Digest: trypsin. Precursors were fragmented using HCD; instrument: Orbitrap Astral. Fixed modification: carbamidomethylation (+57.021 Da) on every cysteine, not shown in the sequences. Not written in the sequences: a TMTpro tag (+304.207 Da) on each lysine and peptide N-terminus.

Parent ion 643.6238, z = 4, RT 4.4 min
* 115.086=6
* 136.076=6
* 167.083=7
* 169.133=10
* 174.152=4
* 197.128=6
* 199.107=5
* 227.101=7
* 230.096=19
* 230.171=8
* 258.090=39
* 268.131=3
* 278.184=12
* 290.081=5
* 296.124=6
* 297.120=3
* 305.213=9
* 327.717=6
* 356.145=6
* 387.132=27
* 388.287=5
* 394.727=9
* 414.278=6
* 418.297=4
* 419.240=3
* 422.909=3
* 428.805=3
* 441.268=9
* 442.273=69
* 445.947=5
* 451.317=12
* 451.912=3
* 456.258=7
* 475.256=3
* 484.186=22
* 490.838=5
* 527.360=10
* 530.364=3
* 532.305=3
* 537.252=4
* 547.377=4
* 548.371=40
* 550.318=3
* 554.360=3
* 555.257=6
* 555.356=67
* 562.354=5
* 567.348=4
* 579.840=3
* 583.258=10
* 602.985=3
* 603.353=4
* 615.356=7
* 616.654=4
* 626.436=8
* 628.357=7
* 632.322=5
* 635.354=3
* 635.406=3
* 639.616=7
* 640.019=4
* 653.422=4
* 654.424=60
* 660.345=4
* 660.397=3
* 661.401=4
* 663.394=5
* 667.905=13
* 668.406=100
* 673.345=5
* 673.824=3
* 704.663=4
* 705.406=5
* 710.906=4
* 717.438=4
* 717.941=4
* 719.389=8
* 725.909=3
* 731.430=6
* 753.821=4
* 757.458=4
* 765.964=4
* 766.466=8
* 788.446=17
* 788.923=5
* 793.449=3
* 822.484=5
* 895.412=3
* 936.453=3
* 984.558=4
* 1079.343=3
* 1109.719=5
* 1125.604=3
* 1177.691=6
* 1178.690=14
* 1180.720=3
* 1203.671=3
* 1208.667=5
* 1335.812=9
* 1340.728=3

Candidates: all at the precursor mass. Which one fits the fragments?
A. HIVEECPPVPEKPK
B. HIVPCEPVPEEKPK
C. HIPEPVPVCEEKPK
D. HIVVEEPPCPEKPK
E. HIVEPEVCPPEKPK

Option B.

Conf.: secure, 99%
Fragment assignments: y1 (451.317), y2 (548.371), y3²⁺ (490.838), y4 (1109.719), y6 (1335.812), y6²⁺ (668.406), y6³⁺ (445.947), y7²⁺ (717.941), y8²⁺ (766.466), y11³⁺ (640.019), b1 (442.273), b2 (555.356), b2²⁺ (278.184), b3 (654.424), b3²⁺ (327.717), b5²⁺ (456.258), y2-H2O (530.364), y8-H2O²⁺ (757.458), y9-NH3²⁺ (822.484), a1 (414.278), a2 (527.360), a3 (626.436), int(VP-CO) (169.133), int(VP) (197.128), int(EP-CO) (199.107), int(EP) (227.101), int(PC-CO) (230.096), int(PC) (258.090), int(CE) (290.081), int(PEE) (356.145), int(PCE) (387.132), int(PCEP) (484.186), int(EK) (562.354), int(PEEK) (788.446), whole tag (305.213)